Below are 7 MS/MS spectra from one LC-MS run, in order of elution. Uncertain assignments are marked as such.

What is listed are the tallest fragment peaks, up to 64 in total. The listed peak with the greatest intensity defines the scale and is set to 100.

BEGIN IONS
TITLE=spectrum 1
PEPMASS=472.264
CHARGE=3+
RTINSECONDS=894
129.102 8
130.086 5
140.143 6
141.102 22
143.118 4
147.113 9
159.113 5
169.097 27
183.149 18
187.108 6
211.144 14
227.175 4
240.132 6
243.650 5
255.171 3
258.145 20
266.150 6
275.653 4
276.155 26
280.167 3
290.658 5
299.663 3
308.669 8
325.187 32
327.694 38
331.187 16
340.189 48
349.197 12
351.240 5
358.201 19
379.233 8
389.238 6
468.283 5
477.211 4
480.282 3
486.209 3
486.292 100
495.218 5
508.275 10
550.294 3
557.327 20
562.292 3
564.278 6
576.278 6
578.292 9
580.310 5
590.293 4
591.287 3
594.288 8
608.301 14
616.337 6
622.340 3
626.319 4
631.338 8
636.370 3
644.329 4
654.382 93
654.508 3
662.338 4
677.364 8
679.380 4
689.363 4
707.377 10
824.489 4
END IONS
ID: VSNK(hex)GLPAPIEK (confidence 0.90)
PTMs: a hexose on K4 | Calculated monoisotopic mass: 1413.7715 Da | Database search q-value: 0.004 | Neutral mass: 1413.770 Da
Annotated peaks: 129.10 is y1-H2O; 130.09 is y1-NH3; 147.11 is y1; 159.11 is a2; 169.10 is b2-H2O; 183.15 is int(LP-CO); 187.11 is b2; 211.14 is int(LP); 243.65 is y4 2+; 258.15 is y2-H2O; 266.15 is int(PAP); 276.16 is y2; 327.69 is y6 2+; 340.19 is int(PIE); 379.23 is int(LPAP); 389.24 is y3; 468.28 is y4-H2O; 486.29 is y4; 508.28 is int(PAPIE); 557.33 is y5; 591.29 is b4; 626.32 is b11-NH3 2+; 636.37 is y6-H2O; 654.38 is y6; 824.49 is y8

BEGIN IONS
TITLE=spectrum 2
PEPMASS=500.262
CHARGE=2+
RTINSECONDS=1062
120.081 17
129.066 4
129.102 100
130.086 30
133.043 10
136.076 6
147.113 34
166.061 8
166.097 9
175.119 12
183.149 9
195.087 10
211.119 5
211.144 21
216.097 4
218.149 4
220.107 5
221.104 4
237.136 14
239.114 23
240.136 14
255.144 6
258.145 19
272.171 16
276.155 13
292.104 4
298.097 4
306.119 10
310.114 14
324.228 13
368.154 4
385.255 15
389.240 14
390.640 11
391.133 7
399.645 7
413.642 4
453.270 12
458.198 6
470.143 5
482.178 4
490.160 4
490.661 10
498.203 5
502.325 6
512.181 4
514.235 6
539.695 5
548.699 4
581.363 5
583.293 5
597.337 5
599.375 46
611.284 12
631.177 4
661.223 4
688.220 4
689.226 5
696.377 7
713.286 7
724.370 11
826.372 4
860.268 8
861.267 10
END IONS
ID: C(pyrocam)ELPKLEK (confidence 0.30)
Neutral mass: 998.509 Da
Annotated peaks: 129.10 is y1-H2O; 130.09 is y1-NH3; 147.11 is y1; 258.15 is y2-H2O; 276.16 is y2; 389.24 is y3; 583.29 is a5; 611.28 is b5; 696.38 is a6; 724.37 is b6

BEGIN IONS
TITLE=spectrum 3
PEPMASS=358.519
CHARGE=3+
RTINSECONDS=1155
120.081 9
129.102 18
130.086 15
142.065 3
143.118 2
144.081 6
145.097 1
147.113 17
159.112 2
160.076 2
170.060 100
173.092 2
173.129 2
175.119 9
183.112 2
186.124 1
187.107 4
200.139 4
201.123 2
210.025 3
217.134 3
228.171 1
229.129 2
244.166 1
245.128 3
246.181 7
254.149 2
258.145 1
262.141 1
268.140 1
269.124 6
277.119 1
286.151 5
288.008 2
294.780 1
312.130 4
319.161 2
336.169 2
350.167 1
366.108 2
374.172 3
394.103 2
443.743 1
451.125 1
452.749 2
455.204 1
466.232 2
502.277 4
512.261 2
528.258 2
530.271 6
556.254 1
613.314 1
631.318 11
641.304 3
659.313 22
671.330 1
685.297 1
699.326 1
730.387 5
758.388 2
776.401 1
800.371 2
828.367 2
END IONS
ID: (carb)-LPEC(cam)REVK (confidence 0.90)
PTMs: carbamylation on the N-terminus and carbamidomethylation on C4 | Calculated monoisotopic mass: 1072.5335 Da | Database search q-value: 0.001 | Neutral mass: 1072.535 Da
Annotated peaks: 129.10 is a1; 130.09 is y1-NH3; 147.11 is y1; 228.17 is y2-H2O; 246.18 is y2; 254.15 is b2; 350.17 is b5 2+; 671.33 is a5; 699.33 is b5; 800.37 is a6; 828.37 is b6

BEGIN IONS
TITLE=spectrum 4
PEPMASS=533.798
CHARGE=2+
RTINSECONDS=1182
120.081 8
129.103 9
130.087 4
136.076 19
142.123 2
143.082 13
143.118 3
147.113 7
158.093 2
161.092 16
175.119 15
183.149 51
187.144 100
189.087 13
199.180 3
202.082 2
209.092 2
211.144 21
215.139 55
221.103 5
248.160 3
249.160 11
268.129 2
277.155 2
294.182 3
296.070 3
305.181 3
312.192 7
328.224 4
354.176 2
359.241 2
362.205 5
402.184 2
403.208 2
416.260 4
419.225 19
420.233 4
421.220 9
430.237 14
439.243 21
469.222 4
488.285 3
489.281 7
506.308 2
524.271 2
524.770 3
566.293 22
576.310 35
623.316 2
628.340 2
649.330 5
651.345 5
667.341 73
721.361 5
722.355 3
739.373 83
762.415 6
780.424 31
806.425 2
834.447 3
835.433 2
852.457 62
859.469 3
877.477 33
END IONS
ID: TLEKYK(carb)NK (confidence 0.45) / TLEK(carb)YKNK (confidence 0.20) / TLEKYKNK(carb) (confidence 0.10)
The site of the modification is ambiguous.
Neutral mass: 1065.581 Da
Annotated peaks, taking the likeliest candidate: 129.10 is y1-H2O; 130.09 is y1-NH3; 136.08 is imm Y; 147.11 is y1; 187.14 is a2; 215.14 is b2; 834.45 is y6-H2O; 835.43 is y6-NH3; 852.46 is y6

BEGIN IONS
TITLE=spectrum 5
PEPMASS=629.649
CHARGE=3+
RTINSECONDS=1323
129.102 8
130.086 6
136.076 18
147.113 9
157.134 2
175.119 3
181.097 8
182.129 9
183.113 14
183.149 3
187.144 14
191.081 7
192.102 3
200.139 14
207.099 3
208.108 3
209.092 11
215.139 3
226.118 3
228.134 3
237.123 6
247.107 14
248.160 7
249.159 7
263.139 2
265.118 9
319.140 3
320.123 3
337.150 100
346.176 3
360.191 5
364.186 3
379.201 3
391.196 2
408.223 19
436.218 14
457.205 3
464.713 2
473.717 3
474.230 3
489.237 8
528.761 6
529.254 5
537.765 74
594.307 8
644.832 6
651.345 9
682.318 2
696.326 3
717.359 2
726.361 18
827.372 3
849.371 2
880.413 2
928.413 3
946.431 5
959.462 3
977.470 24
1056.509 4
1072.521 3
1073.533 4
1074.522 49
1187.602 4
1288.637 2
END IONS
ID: E(-h2o)PQVYTLPPSREEMTK (confidence 0.85)
PTMs: dehydration on E1 | Calculated monoisotopic mass: 1885.9244 Da | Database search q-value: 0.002 | Neutral mass: 1885.925 Da
Annotated peaks: 129.10 is y1-H2O; 130.09 is y1-NH3; 136.08 is imm Y; 147.11 is y1; 181.10 is a2; 187.14 is int(TL-CO); 191.08 is b2-H2O; 200.14 is int(QV-CO); 209.09 is b2; 215.14 is int(TL); 226.12 is int(PQ); 228.13 is int(QV); 237.12 is int(YT-CO); 247.11 is int(YT-H2O); 248.16 is y2; 263.14 is int(VY); 265.12 is int(YT); 320.12 is b3-NH3; 337.15 is b3; 346.18 is int(VYT-H2O); 364.19 is int(VYT); 379.20 is y3; 391.20 is int(QVY); 408.22 is a4; 436.22 is b4; 489.24 is y8 2+; 528.76 is y9-H2O 2+; 529.25 is y9-NH3 2+; 537.77 is y9 2+; 594.31 is y10 2+; 644.83 is y11 2+; 682.32 is b6-H2O; 696.33 is int(PPSREE); 717.36 is y12-H2O 2+; 726.36 is y12 2+; 880.41 is y7; 959.46 is y8-H2O; 977.47 is y8; 1056.51 is y9-H2O; 1074.52 is y9; 1187.60 is y10

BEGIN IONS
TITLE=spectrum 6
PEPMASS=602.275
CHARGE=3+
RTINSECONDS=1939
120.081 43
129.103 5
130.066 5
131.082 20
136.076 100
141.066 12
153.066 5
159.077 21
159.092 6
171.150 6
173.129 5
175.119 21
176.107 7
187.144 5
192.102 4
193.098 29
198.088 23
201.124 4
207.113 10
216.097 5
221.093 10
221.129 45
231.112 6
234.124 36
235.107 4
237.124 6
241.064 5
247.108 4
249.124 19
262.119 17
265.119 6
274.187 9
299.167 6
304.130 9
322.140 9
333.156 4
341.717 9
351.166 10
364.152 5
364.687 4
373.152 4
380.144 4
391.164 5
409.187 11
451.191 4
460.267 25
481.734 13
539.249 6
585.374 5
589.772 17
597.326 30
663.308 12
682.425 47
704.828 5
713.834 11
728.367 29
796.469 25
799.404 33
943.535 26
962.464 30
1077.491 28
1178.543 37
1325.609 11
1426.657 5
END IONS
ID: ASGYTFTS(fo)YAMHWVR (confidence 0.90)
PTMs: formylation on S8 | Calculated monoisotopic mass: 1803.8039 Da | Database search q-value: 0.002 | Neutral mass: 1803.803 Da
Annotated peaks: 120.08 is imm F; 131.08 is a2; 136.08 is imm Y; 141.07 is b2-H2O; 159.08 is b2; 159.09 is imm W; 175.12 is y1; 193.10 is int(GY-CO); 198.09 is b3-H2O; 207.11 is int(YA-CO); 216.10 is b3; 221.09 is int(GY); 221.13 is int(TF-CO); 231.11 is int(TF-H2O); 235.11 is int(YA); 237.12 is int(YT-CO); 247.11 is int(YT-H2O); 249.12 is int(TF); 265.12 is int(YT); 274.19 is y2; 299.17 is y4 2+; 304.13 is int(GYT-H2O); 322.14 is int(GYT); 364.15 is int(FTS(fo)); 364.69 is y5 2+; 380.14 is int(TS(fo)Y); 460.27 is y3; 481.73 is y7 2+; 539.25 is y8 2+; 589.77 is y9 2+; 597.33 is y4; 663.31 is y10 2+; 704.83 is y11-H2O 2+; 713.83 is y11 2+; 728.37 is y5; 799.40 is y6; 962.46 is y7; 1077.49 is y8; 1178.54 is y9; 1325.61 is y10; 1426.66 is y11

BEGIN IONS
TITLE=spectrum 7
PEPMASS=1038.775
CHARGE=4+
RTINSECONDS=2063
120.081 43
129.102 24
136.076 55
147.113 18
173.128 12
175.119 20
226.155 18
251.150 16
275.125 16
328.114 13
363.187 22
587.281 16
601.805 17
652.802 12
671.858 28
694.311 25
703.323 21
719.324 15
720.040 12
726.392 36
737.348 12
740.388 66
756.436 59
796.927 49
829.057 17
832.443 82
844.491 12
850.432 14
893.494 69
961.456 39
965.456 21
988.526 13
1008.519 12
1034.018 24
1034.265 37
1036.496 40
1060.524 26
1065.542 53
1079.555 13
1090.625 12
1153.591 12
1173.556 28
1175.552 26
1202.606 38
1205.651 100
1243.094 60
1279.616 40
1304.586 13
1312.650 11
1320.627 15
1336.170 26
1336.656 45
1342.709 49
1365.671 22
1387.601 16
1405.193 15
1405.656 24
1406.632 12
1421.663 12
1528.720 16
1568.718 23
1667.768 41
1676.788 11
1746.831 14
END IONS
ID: RTLTSVSVFVDHHLAPSFYFVAFYYHGDHPVANSLR isolated at M+2 (confidence 0.90)
PTMs: none | Calculated monoisotopic mass: 4149.0650 Da | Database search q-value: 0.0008 | Neutral mass: 4151.071 Da (M+2 peak)
Annotated peaks: 120.08 is imm F; 136.08 is imm Y; 175.12 is y1; 251.15 is int(HL); 275.13 is int(HH); 601.81 is y11 2+; 671.86 is b12 2+; 720.04 is b19 3+; 740.39 is b13 2+; 756.44 is y7; 796.93 is b14 2+; 832.44 is b15 2+; 844.49 is b8; 893.49 is y8; 1008.52 is y9; 1034.02 is p-NH3 4+; 1034.27 is p-NH3 4+ isotope; 1065.54 is y10; 1079.56 is b19 2+; 1090.63 is b10; 1202.61 is y11; 1205.65 is b11; 1279.62 is y22 2+; 1342.71 is b12; 1365.67 is y12; 1528.72 is y13; 1746.83 is y15

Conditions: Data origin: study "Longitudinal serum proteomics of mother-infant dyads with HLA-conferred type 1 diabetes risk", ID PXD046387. The sample under study is from Homo sapiens. Serum diluted in 8 M urea, reduced (DTT), alkylated (IAA), trypsin digested, SepPak desalted; 500 ng on EASY-nLC 1200 with 40 cm C18 column, Q Exactive HF, data-dependent top-15 HCD. The sample: material: cord blood serum; clinical group: HLA-conferred type 1 diabetes risk; time: birth. Peptides were generated by digestion with trypsin. Spectra were recorded on Q Exactive HF using HCD fragmentation.